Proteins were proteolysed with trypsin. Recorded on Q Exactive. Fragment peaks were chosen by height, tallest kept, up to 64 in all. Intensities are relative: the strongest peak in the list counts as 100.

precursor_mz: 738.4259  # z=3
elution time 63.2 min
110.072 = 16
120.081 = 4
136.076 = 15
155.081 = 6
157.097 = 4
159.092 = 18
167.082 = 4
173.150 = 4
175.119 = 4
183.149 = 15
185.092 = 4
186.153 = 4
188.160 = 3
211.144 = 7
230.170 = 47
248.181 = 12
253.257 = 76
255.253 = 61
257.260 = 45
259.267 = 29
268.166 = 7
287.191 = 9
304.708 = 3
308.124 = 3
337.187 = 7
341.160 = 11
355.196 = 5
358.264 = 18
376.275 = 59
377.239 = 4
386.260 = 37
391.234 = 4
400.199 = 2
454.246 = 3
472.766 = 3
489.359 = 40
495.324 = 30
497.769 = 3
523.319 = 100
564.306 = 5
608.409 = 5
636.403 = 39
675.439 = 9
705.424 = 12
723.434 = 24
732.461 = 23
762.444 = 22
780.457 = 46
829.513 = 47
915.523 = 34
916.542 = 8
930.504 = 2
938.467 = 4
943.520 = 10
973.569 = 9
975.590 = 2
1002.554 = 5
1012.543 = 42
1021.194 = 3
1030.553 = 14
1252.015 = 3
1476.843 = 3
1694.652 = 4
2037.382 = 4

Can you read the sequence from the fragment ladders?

For the precursor at m/z 738.4259 in charge state 3+, the neutral mass is 2212.256 Da.

Series: y; read from: C-terminus; start: water plus a proton (19.018):
y1 376.275: +357.257 = K(+229.16)
y2 489.359: +113.084 = L/I
y3 675.439: +186.080 = W
y4 732.461: +57.022 = G
y5 829.513: +97.052 = P
y6 916.542: +87.029 = S
y7 973.569: +57.027 = G
Gap from the last y ion to MH+: 1239.69 = an open gap

The b ladder begins at 1.007 (a proton) and is read from the N-terminus:
b1 287.191: +286.184 = G with the terminal +229.16
b2 386.260: +99.069 = V
b3 523.319: +137.059 = H
b4 636.403: +113.084 = L/I
b5 723.434: +87.031 = S
b6 780.457: +57.023 = G
b7 943.520: +163.063 = Y
b8 1030.553: +87.033 = S

Joining the ladders at b 1030.553 and y 973.569: 210.15 = a gap (could be L/I + P, in either order)

Combined: [TMT6plex]-GVHLSGYS{210.15}GSPGWLK[TMT6plex]. These steps give only the mass of each gap. L stands for leucine or isoleucine, which have the same mass.

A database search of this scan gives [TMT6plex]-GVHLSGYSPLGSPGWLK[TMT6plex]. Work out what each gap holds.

PL weighs 210.137, for the gap of 210.15.
Peptide mass: 2212.241 Da (calculated).

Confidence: high
Ions assigned:
- 376.28: y1
- 489.36: y2
- 675.44: y3
- 732.46: y4
- 829.51: y5
- 916.54: y6
- 973.57: y7
- 287.19: b1
- 386.26: b2
- 523.32: b3
- 636.40: b4
- 723.43: b5
- 780.46: b6
- 943.52: b7
- 1030.55: b8
- 564.31: b9++
- 705.42: b5-H2O
- 762.44: b6-H2O
- 1012.54: b8-H2O
- 358.26: a2
- 495.32: a3
- 608.41: a4
- 915.52: a7
- 1002.55: a8
- 155.08: PG internal
- 157.10: SP-CO internal
- 167.08: SP-H2O internal
- 183.15: PL-CO internal
- 185.09: SP internal
- 211.14: PL internal
- 268.17: PLG internal
- 308.12: SGY internal
- 341.16: PGW internal
- 355.20: SPLG internal
- 454.25: PGWL internal
- 110.07: H immonium
- 136.08: Y immonium
- 159.09: W immonium
- 230.17: intact tag